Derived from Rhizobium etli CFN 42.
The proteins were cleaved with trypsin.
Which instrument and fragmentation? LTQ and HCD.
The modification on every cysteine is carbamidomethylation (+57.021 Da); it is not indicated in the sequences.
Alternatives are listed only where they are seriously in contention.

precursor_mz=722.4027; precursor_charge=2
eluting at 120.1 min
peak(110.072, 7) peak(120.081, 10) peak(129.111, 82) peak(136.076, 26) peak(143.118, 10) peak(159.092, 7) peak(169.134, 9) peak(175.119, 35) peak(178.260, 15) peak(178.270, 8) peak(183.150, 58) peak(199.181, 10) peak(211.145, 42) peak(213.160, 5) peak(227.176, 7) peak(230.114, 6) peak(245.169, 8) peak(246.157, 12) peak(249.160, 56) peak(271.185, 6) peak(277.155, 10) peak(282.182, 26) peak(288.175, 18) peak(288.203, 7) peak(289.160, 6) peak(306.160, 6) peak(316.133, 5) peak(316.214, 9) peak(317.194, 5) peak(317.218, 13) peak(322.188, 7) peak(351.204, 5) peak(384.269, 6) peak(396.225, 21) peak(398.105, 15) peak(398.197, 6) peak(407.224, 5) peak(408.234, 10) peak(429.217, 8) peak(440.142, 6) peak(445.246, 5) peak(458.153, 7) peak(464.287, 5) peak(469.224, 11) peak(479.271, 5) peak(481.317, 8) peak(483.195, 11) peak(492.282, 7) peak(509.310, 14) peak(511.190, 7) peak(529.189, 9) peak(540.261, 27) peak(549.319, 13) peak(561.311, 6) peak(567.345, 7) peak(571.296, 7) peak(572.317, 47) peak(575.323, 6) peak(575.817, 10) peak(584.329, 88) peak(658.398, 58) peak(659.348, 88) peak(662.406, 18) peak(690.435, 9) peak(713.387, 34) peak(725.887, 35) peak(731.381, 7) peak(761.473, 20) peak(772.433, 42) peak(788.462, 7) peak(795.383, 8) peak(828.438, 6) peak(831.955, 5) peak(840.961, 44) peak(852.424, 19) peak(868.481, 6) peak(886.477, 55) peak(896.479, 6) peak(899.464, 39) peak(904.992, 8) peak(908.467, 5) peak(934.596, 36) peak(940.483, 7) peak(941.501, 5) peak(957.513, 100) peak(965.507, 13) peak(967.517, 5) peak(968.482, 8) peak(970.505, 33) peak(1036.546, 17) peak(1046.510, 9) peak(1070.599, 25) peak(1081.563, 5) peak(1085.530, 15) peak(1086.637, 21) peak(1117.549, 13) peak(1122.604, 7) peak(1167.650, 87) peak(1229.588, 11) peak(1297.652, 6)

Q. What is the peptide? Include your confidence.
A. YIPLANLSPTQAR (99%)

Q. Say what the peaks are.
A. 136.08: Imm-Y; 175.12: y1; 246.16: y2; 249.16: a2; 277.16: b2; 282.18: internal PLA; 396.23: internal PLAN; 509.31: internal PLANL; 572.32: y5; 575.32: y11-18^2+; 575.82: y11-17^2+; 584.33: y11^2+; 659.35: y6; 772.43: y7; 886.48: y8; 940.48: y9-17; 957.51: y9; 1070.60: b10; 1167.65: y11

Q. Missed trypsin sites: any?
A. No missed cleavages.

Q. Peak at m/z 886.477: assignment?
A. Ion y8 is the peak at m/z 886.477: the last 8 residues (NLSPTQAR), charge 1+.

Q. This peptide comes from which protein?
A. 2-oxoglutarate dehydrogenase E1 component (sucA, Q2K3F2), residues 688 to 700.

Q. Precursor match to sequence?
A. Theoretical m/z = 722.4014, thus error = +1.9 ppm.